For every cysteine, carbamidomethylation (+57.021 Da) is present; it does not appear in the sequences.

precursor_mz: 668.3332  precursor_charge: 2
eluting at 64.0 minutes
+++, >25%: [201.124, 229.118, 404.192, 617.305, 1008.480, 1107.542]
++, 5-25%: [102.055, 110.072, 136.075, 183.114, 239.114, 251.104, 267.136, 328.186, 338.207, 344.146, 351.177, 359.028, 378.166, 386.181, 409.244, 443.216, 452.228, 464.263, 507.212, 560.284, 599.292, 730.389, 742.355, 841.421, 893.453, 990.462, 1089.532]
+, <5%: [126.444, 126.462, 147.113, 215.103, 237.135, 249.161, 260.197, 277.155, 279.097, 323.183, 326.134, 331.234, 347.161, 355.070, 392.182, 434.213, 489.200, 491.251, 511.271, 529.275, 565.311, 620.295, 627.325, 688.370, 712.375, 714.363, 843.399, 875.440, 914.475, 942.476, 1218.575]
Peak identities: 229.118 b2, 201.124 a2, 617.305 y6, 1008.480 y9, 1107.542 y10, 404.192 y3, 893.453 y8, 386.181 y3-H2O, 730.389 y7, 136.075 imm Y, 599.292 y6-H2O, 378.166 int(VDY), 110.072 imm H, 351.177 int(GGVH), 1089.532 y10-H2O, 443.216 b4, 990.462 y9-H2O, 560.284 y5, 251.104 int(DY-CO), 239.114 int(HT), 102.055 imm E, 344.146 int(EVD), 507.212 int(EVDY), 267.136 y2, 328.186 b3, 712.375 y7-H2O, 215.103 int(VD), 392.182 int(DYL), 875.440 y8-H2O, 279.097 int(DY), 277.155 int(YL), 326.134 int(EVD-H2O), 491.251 int(VDYL), 249.161 int(YL-CO), 1218.575 y11-H2O, 237.135 int(VH)
Candidates:
1. VEVDYLGGVHTF | 0.99
PTMs: none
Error: +0.9 ppm
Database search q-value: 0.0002
Organism: Sordaria macrospora
Neutral mass: 1334.652 Da

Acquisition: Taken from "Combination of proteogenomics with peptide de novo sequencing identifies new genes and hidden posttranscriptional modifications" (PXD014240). Species: Sordaria macrospora. Recorded for this sample: strain: R19027 (wild type); genotype: wild type; genome: PRJNA391581; material: mycelium; time: 7 days; medium: BMM liquid medium; method: trypsin digestion, pH 8. enzyme=trypsin.